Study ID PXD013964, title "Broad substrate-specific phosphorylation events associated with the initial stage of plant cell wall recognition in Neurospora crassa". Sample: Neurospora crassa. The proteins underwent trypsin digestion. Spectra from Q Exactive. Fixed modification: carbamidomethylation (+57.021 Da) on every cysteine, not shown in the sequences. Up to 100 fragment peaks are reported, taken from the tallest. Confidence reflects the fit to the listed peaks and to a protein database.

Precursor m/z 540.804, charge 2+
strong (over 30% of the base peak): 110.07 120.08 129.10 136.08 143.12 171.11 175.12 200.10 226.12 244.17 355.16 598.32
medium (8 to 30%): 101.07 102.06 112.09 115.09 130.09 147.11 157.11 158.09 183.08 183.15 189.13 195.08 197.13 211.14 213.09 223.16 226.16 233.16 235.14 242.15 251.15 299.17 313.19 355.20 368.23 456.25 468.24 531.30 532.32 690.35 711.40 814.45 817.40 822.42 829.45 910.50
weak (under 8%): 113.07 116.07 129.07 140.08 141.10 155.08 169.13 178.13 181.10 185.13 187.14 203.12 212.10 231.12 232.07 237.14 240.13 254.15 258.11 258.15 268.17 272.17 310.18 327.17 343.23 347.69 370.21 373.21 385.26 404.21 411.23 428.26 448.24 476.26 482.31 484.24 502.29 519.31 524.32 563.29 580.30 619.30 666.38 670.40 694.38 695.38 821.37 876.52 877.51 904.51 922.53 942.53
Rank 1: AVAQLPQEPK (prob. 99%)
PTMs: none | Chemical formula: C48H81N13O15 | Calculated mass: 1079.5975 Da | Share of listed intensity explained: 44% | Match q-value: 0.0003 | Protein: Differentiation regulator (NCU06459, Q7RYW0) | Location: 344-353 | Observed mass: 1079.593 Da | Residues the ladder does not order: A1-V2, P6-Q7
Peak identities: 147.11 -> y(1); 244.17 -> y(2); 373.21 -> y(3); 598.32 -> y(5); 711.40 -> y(6); 910.50 -> y(8); 171.11 -> b(2); 242.15 -> b(3); 370.21 -> b(4); 129.10 -> y(1)-H2O; 130.09 -> y(1)-NH3; 226.16 -> y(2)-H2O; 355.20 -> y(3)-H2O; 484.24 -> y(4)-NH3; 580.30 -> y(5)-H2O; 694.38 -> y(6)-NH3; 347.69 -> y(6)-NH3²⁺; 411.23 -> y(7)-H2O²⁺; 143.12 -> a(2); 299.17 -> int. VAQ; 313.19 -> int. AQL; 355.16 -> int. PQE; 468.24 -> int. LPQE; 101.07 -> imm(Q); 102.06 -> imm(E)